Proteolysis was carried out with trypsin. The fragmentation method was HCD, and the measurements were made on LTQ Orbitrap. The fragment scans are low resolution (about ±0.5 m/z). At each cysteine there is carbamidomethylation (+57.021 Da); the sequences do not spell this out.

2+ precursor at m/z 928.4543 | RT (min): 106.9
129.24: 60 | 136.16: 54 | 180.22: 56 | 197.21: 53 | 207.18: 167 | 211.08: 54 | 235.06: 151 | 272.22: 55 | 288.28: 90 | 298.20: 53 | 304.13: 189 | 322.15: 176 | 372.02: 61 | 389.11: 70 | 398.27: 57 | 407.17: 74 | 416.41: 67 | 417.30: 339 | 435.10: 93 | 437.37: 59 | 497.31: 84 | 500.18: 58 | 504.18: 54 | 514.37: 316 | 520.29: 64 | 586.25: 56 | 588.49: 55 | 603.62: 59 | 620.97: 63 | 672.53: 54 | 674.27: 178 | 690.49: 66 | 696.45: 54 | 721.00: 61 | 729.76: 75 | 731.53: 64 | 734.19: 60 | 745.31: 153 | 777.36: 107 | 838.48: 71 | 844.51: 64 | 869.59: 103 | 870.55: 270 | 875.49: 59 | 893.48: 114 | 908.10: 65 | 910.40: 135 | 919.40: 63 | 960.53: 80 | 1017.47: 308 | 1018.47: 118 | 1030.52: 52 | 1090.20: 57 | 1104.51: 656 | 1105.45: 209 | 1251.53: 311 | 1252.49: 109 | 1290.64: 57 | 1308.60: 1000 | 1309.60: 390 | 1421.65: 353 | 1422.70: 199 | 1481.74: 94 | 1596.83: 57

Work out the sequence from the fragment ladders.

Converting the precursor at m/z 928.4543 (2+) to neutral mass gives 1854.894 Da.

In the y series, reading runs from the C-terminus and begins at water plus a proton (19.018):
y2 288.28: +269.26 = a gap, perhaps L/I + R
y3 417.30: +129.02 = E
y4 514.37: +97.07 = P
y5 674.27: +159.90 = C(+57.02)
y6 745.31: +71.04 = A
y8 960.53: +215.22 = a gap, perhaps K/Q + S, or N + T
y9 1017.47: +56.94 = G
y10 1104.51: +87.04 = S
y11 1251.53: +147.02 = F
y12 1308.60: +57.07 = G
y13 1421.65: +113.05 = L/I
MH+ minus the last y ion: 434.25 = a gap, left open

b series, N-terminal end first, starting from the mass of a proton (1.007):
b2 235.06: +234.05 = a gap, perhaps A + Y, or F + S, or H + P, or M(+15.99) + S
b3 322.15: +87.09 = S
b4 435.10: +112.95 = L/I

So far the sequence reads (234.05 Da)SLLGFSG(215.22 Da)ACPE(269.26 Da), with masses in place of the unread parts. I and L are not distinguished.

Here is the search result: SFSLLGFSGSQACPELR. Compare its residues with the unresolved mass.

234.05 Da is SF, whose residues add up to 234.100.
215.22 Da is SQ, whose residues add up to 215.091.
269.26 Da is LR, whose residues add up to 269.185.
Whole peptide: calculated 1854.893 Da, measured 1854.894.

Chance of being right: 99%
Peak assignments: 207.18 is a2; 235.06 is b2; 288.28 is y2; 304.13 is b3-H2O; 322.15 is b3; 407.17 is a4; 417.30 is y3; 435.10 is b4; 497.31 is y4-NH3; 500.18 is y9-H2O^2+; 514.37 is y4; 520.29 is a5; 674.27 is y5; 745.31 is y6; 919.40 is prec-H2O^2+; 960.53 is y8; 1017.47 is y9; 1018.47 is y9 isotope; 1104.51 is y10; 1105.45 is y10 isotope; 1251.53 is y11; 1252.49 is y11 isotope; 1290.64 is y12-H2O; 1308.60 is y12; 1309.60 is y12 isotope; 1421.65 is y13; 1422.70 is y13 isotope